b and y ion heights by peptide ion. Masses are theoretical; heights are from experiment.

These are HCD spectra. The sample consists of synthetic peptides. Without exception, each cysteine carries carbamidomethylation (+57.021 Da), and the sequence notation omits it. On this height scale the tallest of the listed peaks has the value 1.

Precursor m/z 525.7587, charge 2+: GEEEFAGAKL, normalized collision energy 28
(132.102 0.12)[y1] (187.071 0.86)[b2] (260.197 0.34)[y2]
(303.684 0.06)[y6²⁺] (316.114 0.20)[b3] (331.234 0.08)[y3]
(388.255 0.51)[y4] (432.727 0.04)[y8²⁺] (445.157 0.11)[b4]
(459.293 0.53)[y5] (592.225 0.04)[b5] (606.361 0.63)[y6]
(663.262 0.04)[b6] (720.284 0.02)[b7] (735.404 0.55)[y7]
(791.321 0.08)[b8] (864.446 1.00)[y8] (919.416 0.02)[b9]

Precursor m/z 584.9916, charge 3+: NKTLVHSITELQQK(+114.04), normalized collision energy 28
(243.145 0.25)[b2] (261.156 1.00)[y1] (344.193 0.06)[b3]
(347.206 0.30)[b6²⁺] (389.214 0.33)[y2] (390.722 0.31)[b7²⁺]
(447.264 0.09)[b8²⁺] (497.788 0.10)[b9²⁺] (517.273 0.10)[y3]
(556.345 0.20)[b5] (562.309 0.58)[b10²⁺] (599.315 0.11)[y9²⁺]
(618.851 0.46)[b11²⁺] (630.357 0.09)[y4] (682.880 0.58)[b12²⁺]
(693.404 0.14)[b6] (746.910 0.40)[b13²⁺] (755.915 0.54)[y12²⁺]
(759.400 0.08)[y5] (819.962 0.11)[y13²⁺] (860.447 0.25)[y6]
(893.520 0.07)[b8] (973.531 0.08)[y7] (994.568 0.16)[b9]
(1060.563 0.21)[y8] (1123.611 0.15)[b10] (1236.695 0.18)[b11]
(1364.753 0.08)[b12]

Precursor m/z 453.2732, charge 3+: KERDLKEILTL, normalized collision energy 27
(132.102 0.61)[y1] (233.150 0.52)[y2] (265.140 0.02)[b4²⁺]
(385.730 0.04)[b6²⁺] (414.246 0.01)[b3] (450.251 0.09)[b7²⁺]
(506.793 0.42)[b8²⁺] (529.273 0.07)[b4] (563.335 0.95)[b9²⁺]
(613.859 1.00)[b10²⁺] (615.359 0.04)[y10²⁺] (642.357 0.04)[b5]
(770.452 0.04)[b6] (899.495 0.04)[b7] (1012.579 0.04)[b8]

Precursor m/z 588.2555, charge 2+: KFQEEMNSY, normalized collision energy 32
(182.081 1.00)[y1] (269.113 0.54)[y2] (276.171 0.11)[b2]
(331.661 0.03)[b5²⁺] (404.229 0.24)[b3] (497.719 0.10)[b8²⁺]
(533.272 0.15)[b4] (662.314 0.40)[b5] (793.355 0.42)[b6]
(907.398 0.34)[b7] (994.430 0.19)[b8]

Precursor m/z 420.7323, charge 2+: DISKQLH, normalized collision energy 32
(156.077 0.98)[y1] (229.118 0.20)[b2] (263.161 0.04)[y4²⁺]
(269.161 0.41)[y2] (306.677 0.26)[y5²⁺] (316.150 0.04)[b3]
(363.219 0.13)[y6²⁺] (397.219 0.22)[y3] (444.245 0.03)[b4]
(525.314 0.17)[y4] (572.304 0.10)[b5] (612.346 1.00)[y5]
(685.388 0.05)[b6] (725.430 0.02)[y6]

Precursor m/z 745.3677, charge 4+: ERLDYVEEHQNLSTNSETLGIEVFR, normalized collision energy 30
(175.119 0.05)[y1] (322.187 0.04)[y2] (332.195 0.01)[y5²⁺]
(421.256 0.11)[y3] (514.262 0.04)[b4] (550.298 0.25)[y4]
(586.273 0.04)[b9²⁺] (639.298 0.06)[b16³⁺] (650.302 0.06)[b10²⁺]
(663.382 0.18)[y5] (677.325 0.02)[b5] (707.323 0.22)[b11²⁺]
(715.994 0.08)[b18³⁺] (720.404 1.00)[y6] (763.865 0.29)[b12²⁺]
(776.394 0.04)[b6] (807.381 0.12)[b13²⁺] (833.488 0.21)[y7]
(857.905 0.06)[b14²⁺] (905.436 0.06)[b7] (914.927 0.23)[b15²⁺]
(934.536 0.20)[y8] (958.443 0.12)[b16²⁺] (1022.964 0.16)[b17²⁺]
(1034.479 0.07)[b8] (1063.578 0.04)[y9] (1073.488 0.09)[b18²⁺]
(1158.541 0.06)[b20²⁺] (1171.538 0.05)[b9] (1299.596 0.02)[b10]

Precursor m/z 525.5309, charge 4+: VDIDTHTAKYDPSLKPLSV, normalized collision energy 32
(118.086 0.31)[y1] (205.118 0.52)[y2] (215.103 0.55)[b2]
(415.255 0.61)[y4] (420.763 0.93)[y8²⁺] (443.214 0.07)[b4]
(543.350 0.27)[y5] (552.970 0.16)[y15³⁺] (591.312 0.11)[y16³⁺]
(629.007 0.29)[y17³⁺] (630.299 0.14)[b11²⁺] (656.434 0.18)[y6]
(661.346 0.26)[b18³⁺] (667.349 0.65)[y18³⁺] (709.898 0.18)[y13²⁺]
(743.466 0.30)[y7] (778.428 0.19)[y14²⁺] (828.951 0.10)[y15²⁺]
(840.519 1.00)[y8] (886.465 0.18)[y16²⁺] (955.546 0.09)[y9]

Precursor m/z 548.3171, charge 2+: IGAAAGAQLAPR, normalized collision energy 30
(171.113 0.30)[b2] (242.150 0.43)[b3] (272.172 0.22)[y2]
(313.187 0.16)[b4] (343.209 0.16)[y3] (384.224 0.09)[b5]
(392.227 0.07)[y8²⁺] (427.746 0.06)[y9²⁺] (456.293 0.11)[y4]
(463.264 0.08)[y10²⁺] (512.283 0.04)[b7] (584.352 0.20)[y5]
(655.389 0.17)[y6] (712.410 1.00)[y7] (753.425 0.05)[b9]
(783.447 0.70)[y8] (925.521 0.11)[y10] (982.543 0.35)[y11]

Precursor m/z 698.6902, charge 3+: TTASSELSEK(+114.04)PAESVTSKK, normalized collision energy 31
(147.113 0.03)[y1] (203.103 0.20)[b2] (361.172 0.01)[b4]
(362.240 0.02)[y3] (463.287 0.04)[y4] (473.764 0.10)[y9²⁺]
(562.356 0.02)[y5] (594.833 0.06)[y10²⁺] (649.388 0.04)[y6]
(659.354 0.03)[y11²⁺] (702.870 0.14)[y12²⁺] (759.412 0.12)[y13²⁺]
(778.430 0.03)[y7] (816.392 0.02)[b15²⁺] (823.933 0.06)[y14²⁺]
(849.468 0.02)[y8] (867.449 0.16)[y15²⁺] (910.965 0.32)[y16²⁺]
(946.484 1.00)[y17²⁺] (997.008 0.05)[y18²⁺] (1188.658 0.05)[y10]
(1317.701 0.02)[y11] (1404.733 0.04)[y12]

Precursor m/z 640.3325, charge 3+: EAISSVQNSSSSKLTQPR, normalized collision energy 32
(175.119 0.03)[y1] (201.087 0.37)[b2] (272.172 0.15)[y2]
(314.171 0.05)[b3] (400.230 0.07)[y3] (401.203 0.01)[b4]
(458.764 0.02)[y8²⁺] (501.278 0.15)[y4] (502.280 0.06)[y9²⁺]
(545.796 0.09)[y10²⁺] (602.818 0.27)[y11²⁺] (614.362 0.15)[y5]
(666.847 0.43)[y12²⁺] (716.381 0.31)[y13²⁺] (742.457 0.05)[y6]
(759.897 0.46)[y14²⁺] (760.384 0.28)[b15²⁺] (803.413 1.00)[y15²⁺]
(829.489 0.07)[y7] (859.955 0.17)[y16²⁺] (916.521 0.10)[y8]
(1003.553 0.13)[y9] (1090.585 0.13)[y10] (1204.628 0.15)[y11]
(1332.687 0.05)[y12]

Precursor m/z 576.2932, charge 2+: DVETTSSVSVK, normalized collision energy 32
(147.113 0.11)[y1] (215.103 0.72)[b2] (246.181 0.07)[y2]
(333.213 0.28)[y3] (344.145 0.15)[b3] (354.200 0.04)[y7²⁺]
(432.282 0.11)[y4] (445.193 0.04)[b4] (519.314 0.20)[y5]
(606.346 0.39)[y6] (707.393 0.48)[y7] (808.441 0.76)[y8]
(937.484 1.00)[y9]

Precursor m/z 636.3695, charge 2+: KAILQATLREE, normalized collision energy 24
(148.060 0.39)[y1] (200.139 0.28)[b2] (277.103 0.13)[y2]
(313.223 0.62)[b3] (426.307 0.51)[b4] (433.204 0.22)[y3]
(498.322 0.42)[b9²⁺] (536.803 0.06)[y9²⁺] (546.288 0.20)[y4]
(554.366 0.27)[b5] (562.843 0.50)[b10²⁺] (625.403 0.20)[b6]
(647.336 0.49)[y5] (718.373 0.85)[y6] (726.451 0.10)[b7]
(839.535 0.10)[b8] (846.432 1.00)[y7] (959.516 0.89)[y8]
(1072.600 0.61)[y9] (1143.637 0.60)[y10]